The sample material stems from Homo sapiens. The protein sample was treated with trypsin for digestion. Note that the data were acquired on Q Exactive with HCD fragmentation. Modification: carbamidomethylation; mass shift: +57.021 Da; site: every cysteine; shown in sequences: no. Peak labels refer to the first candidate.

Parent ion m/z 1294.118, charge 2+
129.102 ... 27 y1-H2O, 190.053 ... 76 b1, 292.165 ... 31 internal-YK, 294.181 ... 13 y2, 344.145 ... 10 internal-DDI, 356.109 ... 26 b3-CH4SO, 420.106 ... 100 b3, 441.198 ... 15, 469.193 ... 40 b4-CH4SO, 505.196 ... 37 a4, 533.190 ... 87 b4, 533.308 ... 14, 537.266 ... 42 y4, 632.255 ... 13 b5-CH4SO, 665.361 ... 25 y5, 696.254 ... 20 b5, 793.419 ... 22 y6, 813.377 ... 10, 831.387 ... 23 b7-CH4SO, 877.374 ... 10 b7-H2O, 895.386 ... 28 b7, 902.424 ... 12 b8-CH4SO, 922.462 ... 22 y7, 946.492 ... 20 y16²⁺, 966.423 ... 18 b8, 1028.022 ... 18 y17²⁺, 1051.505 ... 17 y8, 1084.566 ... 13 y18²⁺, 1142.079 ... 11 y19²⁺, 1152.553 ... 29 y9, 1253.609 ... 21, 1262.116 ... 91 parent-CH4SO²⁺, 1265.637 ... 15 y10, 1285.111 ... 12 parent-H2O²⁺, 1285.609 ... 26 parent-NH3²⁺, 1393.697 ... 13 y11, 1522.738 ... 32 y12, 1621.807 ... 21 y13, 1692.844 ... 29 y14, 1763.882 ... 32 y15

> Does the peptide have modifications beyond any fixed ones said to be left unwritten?
Affirmative: acetylation on the N-terminus and oxidation on M1.

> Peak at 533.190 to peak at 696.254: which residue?
The spacing comes out at 163.064. That corresponds to tyrosine (Y), residue mass 163.063.

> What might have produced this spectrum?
{"(+42.01)-M(+15.99)DDIYKAAVEQLTEEQKNEFK": 0.99}

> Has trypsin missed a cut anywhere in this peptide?
2 skipped, after K6 and K17.

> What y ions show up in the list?
y2, y4, y5, y6, y7, y8, y9, y10, y11, y12, y13, y14, y15, y16, y17, y18 and y19.

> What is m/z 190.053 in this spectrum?
It is b1 at m/z 190.053: the first residue (M), charge 1+.